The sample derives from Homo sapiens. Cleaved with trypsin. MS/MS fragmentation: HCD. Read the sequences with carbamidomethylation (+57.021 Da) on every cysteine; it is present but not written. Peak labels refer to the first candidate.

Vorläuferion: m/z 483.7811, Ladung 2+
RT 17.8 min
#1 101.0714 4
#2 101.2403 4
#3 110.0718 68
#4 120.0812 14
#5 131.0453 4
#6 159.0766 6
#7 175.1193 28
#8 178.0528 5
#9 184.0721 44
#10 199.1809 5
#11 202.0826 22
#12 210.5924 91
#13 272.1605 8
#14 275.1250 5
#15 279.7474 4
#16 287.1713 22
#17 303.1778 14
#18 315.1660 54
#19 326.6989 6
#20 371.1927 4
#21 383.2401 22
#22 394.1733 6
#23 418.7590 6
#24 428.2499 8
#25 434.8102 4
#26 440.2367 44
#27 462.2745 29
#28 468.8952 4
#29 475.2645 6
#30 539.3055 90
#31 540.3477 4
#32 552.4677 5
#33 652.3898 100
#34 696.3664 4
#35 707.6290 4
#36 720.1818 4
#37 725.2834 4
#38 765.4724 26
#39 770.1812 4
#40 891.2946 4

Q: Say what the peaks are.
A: y1 +R at 175.1193, y2 +Q at 303.1778, y3 +H at 440.2367, y4 +V at 539.3055, y5 +I at 652.3898, y5^2+ at 326.6989, y6 +L at 765.4724, y6^2+ at 383.2401, y7^2+ +A at 418.7590, b1 +[+43.0058]-S at 131.0453, b2 +A at 202.0826, b3 +L at 315.1660, b4 +I at 428.2499, b2-18 at 184.0721, a3 at 287.1713, precursor-17^2+ at 475.2645, Q immonium at 101.0714, H immonium at 110.0718

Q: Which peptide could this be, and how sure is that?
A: [+43.0058]-SALIVHQR (fairly high, 95%)

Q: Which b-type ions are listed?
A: b1, b2, b3 and b4.